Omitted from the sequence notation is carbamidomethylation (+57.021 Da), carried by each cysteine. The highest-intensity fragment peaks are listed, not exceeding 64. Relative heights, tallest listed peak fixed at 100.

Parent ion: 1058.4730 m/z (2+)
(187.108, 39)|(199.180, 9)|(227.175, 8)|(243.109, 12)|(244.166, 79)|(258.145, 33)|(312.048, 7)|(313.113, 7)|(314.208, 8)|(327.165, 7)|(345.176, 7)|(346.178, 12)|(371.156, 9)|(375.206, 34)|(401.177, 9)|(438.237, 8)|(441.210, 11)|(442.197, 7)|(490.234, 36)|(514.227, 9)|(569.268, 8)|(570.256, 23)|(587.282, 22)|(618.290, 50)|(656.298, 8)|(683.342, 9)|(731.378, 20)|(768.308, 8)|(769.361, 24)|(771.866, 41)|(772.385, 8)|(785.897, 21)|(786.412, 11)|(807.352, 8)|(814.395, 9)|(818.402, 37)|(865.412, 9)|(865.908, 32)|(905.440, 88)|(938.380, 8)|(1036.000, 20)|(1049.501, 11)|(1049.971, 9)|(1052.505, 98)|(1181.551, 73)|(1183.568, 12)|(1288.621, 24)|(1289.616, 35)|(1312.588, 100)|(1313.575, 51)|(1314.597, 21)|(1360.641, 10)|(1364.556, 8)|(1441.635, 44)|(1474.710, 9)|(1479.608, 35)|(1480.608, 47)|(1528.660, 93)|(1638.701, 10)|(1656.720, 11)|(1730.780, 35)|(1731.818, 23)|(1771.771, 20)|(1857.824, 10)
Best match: SVASNQSEMEFSSLQDMPK via the M+1 peak
Match confidence: 90%
Formula: C87H139N23O34S2; Matched intensity: 63%; From protein: Cell cycle and apoptosis regulator protein 2 (CCAR2, Q8N163); Protein positions: 675-693; Taxon: Homo sapiens; Precursor neutral mass: 2114.931 Da (M+1 peak)
Ion assignments:
  187.108 b2
  243.109 internal NQ
  244.166 y2
  258.145 b3
  327.165 b4-H2O
  345.176 b4
  375.206 y3
  401.177 internal ASNQ
  441.210 b5-H2O
  442.197 b5-NH3
  490.234 y4
  569.268 b6-H2O
  570.256 b6-NH3
  587.282 b6
  618.290 y5
  656.298 b7-H2O
  731.378 y6
  818.402 y7
  905.440 y8
  1052.505 y9
  1181.551 y10
  1312.588 y11
  1441.635 y12
  1480.608 b14-NH3
  1528.660 y13
  1638.701 y14-H2O
  1656.720 y14
  1857.824 y16

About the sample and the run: Sample origin: Homo sapiens. Experimental condition: material: cell lysate tryptic digest; method: 1D RP UHPLC-MS/MS, 480 min gradient. The protein sample was treated with trypsin for digestion. Ion dissociation was performed by HCD.